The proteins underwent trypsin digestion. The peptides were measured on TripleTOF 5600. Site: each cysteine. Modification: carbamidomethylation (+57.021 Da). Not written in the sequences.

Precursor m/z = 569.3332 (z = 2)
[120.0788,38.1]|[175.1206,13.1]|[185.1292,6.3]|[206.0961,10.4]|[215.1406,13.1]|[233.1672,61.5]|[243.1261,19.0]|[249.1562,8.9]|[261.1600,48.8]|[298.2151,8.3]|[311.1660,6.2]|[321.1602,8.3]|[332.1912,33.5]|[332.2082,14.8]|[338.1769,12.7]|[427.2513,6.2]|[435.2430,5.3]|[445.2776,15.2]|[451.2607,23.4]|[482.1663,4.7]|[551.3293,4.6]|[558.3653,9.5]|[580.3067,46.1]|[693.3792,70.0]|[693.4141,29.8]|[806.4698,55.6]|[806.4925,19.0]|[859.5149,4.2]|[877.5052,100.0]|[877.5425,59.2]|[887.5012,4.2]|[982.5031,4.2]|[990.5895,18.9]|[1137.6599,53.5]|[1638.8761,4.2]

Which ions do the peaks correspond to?
ion	m/z
imm. F	120.0788
y1	175.1206
int. LA	185.1292
a2	233.1672
b2	261.1600
int. LAL	298.2151
y2-NH3	321.1602
b3	332.1912
y2	338.1769
b4-H2O	427.2513
b4	445.2776
y3	451.2607
b5	558.3653
y4	580.3067
y5	693.3792
y6	806.4698
y7-H2O	859.5149
y7	877.5052
y8	990.5895
precursor	1137.6599

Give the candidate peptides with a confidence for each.
FLALLELYR
Probability: 0.99
Other contenders: n/a

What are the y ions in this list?
y1, y2, y3, y4, y5, y6, y7 and y8.

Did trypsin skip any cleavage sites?
There are none.

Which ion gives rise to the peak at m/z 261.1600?
m/z 261.1600: b2, the first 2 residues (FL), charge 1+.

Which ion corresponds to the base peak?
The signal at m/z 877.5052 corresponds to y7, namely the last 7 residues (ALLELYR), charge 1+.